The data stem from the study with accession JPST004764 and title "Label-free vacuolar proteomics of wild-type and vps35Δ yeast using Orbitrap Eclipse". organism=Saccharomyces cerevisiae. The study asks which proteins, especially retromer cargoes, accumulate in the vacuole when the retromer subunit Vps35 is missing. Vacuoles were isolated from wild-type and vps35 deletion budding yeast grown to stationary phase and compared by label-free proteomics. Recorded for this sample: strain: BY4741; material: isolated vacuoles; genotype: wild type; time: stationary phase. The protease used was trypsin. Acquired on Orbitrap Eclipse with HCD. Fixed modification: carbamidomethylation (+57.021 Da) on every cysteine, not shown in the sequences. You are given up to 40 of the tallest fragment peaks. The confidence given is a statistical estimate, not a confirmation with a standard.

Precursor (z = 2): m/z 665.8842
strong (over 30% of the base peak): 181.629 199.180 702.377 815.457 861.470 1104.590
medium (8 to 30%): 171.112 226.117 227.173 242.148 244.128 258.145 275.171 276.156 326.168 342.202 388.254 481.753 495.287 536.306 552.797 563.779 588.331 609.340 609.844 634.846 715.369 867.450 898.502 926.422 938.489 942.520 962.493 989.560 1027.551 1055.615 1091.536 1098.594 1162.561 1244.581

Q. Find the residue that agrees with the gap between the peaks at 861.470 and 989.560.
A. They sit 128.090 apart, and that matches lysine (K) (residue mass 128.095).

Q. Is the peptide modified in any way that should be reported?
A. No, none to report.

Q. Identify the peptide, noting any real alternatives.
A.
  LLDKPDIFLEK 99%

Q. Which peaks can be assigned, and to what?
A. 199.180 = a2 | 227.173 = b2 | 244.128 = internal DK | 258.145 = y2-H2O | 275.171 = b5-H2O++ | 276.156 = y2 | 326.168 = internal PDI | 342.202 = b3 | 495.287 = y8++ | 536.306 = y4 | 552.797 = y9++ | 609.340 = y10++ | 609.844 = y10++ isotope | 861.470 = y7 | 942.520 = b8 | 989.560 = y8 | 1055.615 = b9 | 1104.590 = y9

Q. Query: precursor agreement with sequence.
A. -0.4 ppm, based on a calculated m/z of 665.8845.

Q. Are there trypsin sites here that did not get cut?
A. There are none.

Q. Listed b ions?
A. b2, b3, b8 and b9.